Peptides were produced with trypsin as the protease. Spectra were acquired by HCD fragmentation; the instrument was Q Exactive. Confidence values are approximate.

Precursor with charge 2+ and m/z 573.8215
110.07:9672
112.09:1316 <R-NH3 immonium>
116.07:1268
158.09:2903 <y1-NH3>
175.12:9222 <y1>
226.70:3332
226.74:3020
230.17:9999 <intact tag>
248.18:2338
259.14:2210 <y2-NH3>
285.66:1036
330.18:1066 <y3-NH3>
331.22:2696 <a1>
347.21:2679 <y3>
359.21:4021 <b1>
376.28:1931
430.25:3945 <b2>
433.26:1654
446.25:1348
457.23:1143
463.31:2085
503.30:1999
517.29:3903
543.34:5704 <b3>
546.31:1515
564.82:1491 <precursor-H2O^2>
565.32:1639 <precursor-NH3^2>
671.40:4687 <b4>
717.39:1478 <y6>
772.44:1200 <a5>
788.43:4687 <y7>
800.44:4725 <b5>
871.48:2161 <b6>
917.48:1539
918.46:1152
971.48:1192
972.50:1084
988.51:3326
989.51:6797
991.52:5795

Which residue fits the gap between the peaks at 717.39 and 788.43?
Gap of 71.04 observed, consistent with residue mass 71.04 for alanine (A).

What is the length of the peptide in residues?
The peptide is 8 residues long.

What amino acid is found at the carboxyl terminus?
Residue: arginine (R).

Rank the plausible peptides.
[TMT6plex]-EAIQEATR
Reliability: 90%

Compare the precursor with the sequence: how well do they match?
A theoretical m/z of 573.8194 puts the error at +3.6 ppm.

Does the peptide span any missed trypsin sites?
It has none.